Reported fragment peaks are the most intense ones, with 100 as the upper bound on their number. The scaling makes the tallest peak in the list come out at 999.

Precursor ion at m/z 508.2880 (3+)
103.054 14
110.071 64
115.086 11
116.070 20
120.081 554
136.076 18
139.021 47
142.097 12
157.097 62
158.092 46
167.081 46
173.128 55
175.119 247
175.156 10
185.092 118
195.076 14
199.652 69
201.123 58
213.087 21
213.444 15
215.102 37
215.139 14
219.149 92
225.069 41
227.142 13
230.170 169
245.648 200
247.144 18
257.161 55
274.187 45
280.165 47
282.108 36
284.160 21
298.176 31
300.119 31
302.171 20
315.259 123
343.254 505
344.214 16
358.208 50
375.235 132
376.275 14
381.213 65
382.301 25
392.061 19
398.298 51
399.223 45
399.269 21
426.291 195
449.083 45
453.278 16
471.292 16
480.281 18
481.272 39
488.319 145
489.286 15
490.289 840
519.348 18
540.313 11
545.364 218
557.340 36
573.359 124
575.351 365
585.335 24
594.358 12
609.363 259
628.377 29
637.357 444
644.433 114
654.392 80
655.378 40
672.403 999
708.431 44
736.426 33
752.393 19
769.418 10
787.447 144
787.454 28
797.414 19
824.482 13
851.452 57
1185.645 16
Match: [TMT6plex]-IM[Oxidation]FVDPSLTVR
Confidence: 0.99
Formula: C66[13C]4H116N15[15N]O19S
Intensity explained: 81%
Order taken from the database: none
Matched peaks: {"120.08": "immonium F", "157.10": "internal PS-CO", "158.09": "y1-NH3", "167.08": "internal PS-H2O", "173.13": "internal SL-CO", "175.12": "y1", "185.09": "internal PS", "201.12": "internal SL", "213.09": "internal DP", "215.10": "internal VD", "215.14": "internal LT", "219.15": "internal FV-CO", "230.17": "tag ion", "247.14": "internal FV", "257.16": "y2-NH3", "274.19": "y2", "280.17": "internal PSL-H2O", "282.11": "internal DPS-H2O", "284.16": "internal SLT-H2O", "298.18": "internal PSL", "300.12": "internal DPS", "302.17": "internal SLT", "315.26": "a1", "343.25": "b1", "358.21": "y3-NH3", "375.24": "y3", "399.22": "internal PSLT", "426.29": "b2-CH4SO", "471.29": "y4-NH3", "488.32": "y4", "490.29": "b2", "557.34": "y5-H2O", "573.36": "b3-CH4SO", "575.35": "y5", "609.36": "a3", "637.36": "b3", "654.39": "y6-H2O", "655.38": "y6-NH3", "672.40": "y6", "708.43": "a4", "736.43": "b4", "769.42": "y7-H2O", "787.45": "b5-CH4SO", "851.45": "b5"}

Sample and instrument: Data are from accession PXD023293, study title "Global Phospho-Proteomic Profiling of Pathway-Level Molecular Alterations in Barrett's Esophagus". This one is from Homo sapiens. The sample: material: esophageal biopsy; multiplexed: Barrett's esophagus, paired adjacent normal and non-Barrett's control biopsies. The digestion used trypsin. Which instrument? Q Exactive HF-X. Note that fragments of known charge are reported as if singly charged.